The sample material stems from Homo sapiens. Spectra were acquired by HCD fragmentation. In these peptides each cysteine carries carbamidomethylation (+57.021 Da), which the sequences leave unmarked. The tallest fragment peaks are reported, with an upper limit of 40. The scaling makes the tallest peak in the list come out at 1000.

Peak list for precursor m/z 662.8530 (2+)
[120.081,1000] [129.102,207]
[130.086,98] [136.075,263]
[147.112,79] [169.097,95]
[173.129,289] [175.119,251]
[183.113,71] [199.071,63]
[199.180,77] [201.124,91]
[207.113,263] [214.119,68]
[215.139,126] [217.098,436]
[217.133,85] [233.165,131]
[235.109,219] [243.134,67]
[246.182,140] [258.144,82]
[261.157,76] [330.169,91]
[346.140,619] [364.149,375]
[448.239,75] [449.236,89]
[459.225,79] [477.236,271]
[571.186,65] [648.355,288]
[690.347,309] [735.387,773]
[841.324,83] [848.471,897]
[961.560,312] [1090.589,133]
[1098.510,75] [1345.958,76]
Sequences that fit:
1. FSEIISSISDVK, 0.99
Modifications: none | Formula: C59H97N13O21 | Monoisotopic mass: 1323.6922 Da | Precursor error: -0.6 ppm | Neutral mass: 1323.691 Da | Order not shown by the fragments: F1-S2, S7-I8, S9-D10
Labelled peaks: 120.081 is F immonium | 129.102 is y1-H2O | 130.086 is y1-NH3 | 147.112 is y1 | 173.129 is int. IS-CO | 183.113 is int. IS-H2O | 201.124 is int. IS | 207.113 is a2 | 215.139 is int. EI-CO | 217.098 is b2-H2O | 235.109 is b2 | 243.134 is int. EI | 246.182 is y2 | 346.140 is b3-H2O | 364.149 is b3 | 448.239 is y4 | 449.236 is a4 | 459.225 is b4-H2O | 477.236 is b4 | 648.355 is y6 | 735.387 is y7 | 848.471 is y8 | 961.560 is y9 | 1090.589 is y10